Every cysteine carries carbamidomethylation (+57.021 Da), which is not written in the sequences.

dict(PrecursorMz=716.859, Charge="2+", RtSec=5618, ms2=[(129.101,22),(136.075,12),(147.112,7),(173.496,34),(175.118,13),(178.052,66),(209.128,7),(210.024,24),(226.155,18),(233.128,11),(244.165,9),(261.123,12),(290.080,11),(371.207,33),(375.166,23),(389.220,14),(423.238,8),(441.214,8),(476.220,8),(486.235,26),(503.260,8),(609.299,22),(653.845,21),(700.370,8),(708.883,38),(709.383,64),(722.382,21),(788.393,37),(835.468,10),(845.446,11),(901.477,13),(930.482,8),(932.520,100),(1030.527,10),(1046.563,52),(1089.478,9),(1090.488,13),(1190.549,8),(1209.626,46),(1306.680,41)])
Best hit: IM(ox)ELLGQNEVDR
Confidence in the match: probable, 90%
Chemical formula: C59H101N17O22S
Theoretical neutral mass: 1431.7028 Da
Explained intensity: 11%
Source protein: Uridine-cytidine kinase 1 (Uck1, P52623)
Residues: 43-54
Organism: Mus musculus
Observed mass: 1431.703 Da
Stretches of unproven order: I1-M2, E3-L4, L5-E9, V10-D11
Marked peaks:
y1 +R	175.118
y3 +VD	389.220
y8	930.482
b2 +IM(ox)	261.123
b4 +EL	503.260
y3-H2O	371.207
a2	233.128

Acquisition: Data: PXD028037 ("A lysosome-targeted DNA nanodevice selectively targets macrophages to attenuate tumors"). Sample source (organism): Mus musculus. Cells lysed in 4% sodium deoxycholate, reduced with DTT, alkylated with iodoacetamide, trypsin digested overnight, SDC removed by TFA precipitation, desalted on Oasis HLB µElution plate; LC-MS/MS on Orbitrap Fusion Lumos. Protease: trypsin. Fragmentation by HCD; spectra measured on Orbitrap Fusion Lumos.